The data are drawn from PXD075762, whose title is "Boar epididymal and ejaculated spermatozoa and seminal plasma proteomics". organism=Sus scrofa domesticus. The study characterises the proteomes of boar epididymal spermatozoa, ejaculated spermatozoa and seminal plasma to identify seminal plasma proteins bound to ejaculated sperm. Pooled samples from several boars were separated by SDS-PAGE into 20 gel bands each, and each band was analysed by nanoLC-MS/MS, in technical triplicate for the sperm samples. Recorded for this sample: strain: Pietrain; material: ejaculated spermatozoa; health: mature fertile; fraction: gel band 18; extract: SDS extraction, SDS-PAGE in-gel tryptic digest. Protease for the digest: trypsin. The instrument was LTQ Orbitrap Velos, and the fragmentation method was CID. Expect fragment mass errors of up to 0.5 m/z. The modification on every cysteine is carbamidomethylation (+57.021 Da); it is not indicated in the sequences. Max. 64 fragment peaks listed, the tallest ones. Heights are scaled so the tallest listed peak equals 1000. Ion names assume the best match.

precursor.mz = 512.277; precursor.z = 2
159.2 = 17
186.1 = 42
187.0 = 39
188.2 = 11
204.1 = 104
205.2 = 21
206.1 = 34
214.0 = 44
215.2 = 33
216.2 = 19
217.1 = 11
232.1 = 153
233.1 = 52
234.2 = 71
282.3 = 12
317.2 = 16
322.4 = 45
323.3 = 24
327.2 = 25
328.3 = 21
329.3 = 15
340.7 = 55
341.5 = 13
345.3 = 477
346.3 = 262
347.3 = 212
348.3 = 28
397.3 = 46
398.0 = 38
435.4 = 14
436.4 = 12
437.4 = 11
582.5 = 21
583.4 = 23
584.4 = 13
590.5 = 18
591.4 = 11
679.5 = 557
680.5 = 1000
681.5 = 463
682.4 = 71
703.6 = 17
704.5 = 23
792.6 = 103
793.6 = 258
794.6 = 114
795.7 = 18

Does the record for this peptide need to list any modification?
The answer is no.

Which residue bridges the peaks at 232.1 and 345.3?
Here the gap is 113.2, a match for leucine or isoleucine (L/I) with its residue mass of 113.1.

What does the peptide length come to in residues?
Length: 8 residues.

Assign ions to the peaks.
a2 at 204.1; b2-H2O at 214.0; b2 at 232.1; y2 at 322.4; b3-H2O at 327.2; b3 at 345.3; y3 at 435.4; y4 at 582.5; y5 at 679.5; y6 at 792.6

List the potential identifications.
CALPFIFR
Posterior probability: 0.99
Could also be: nothing close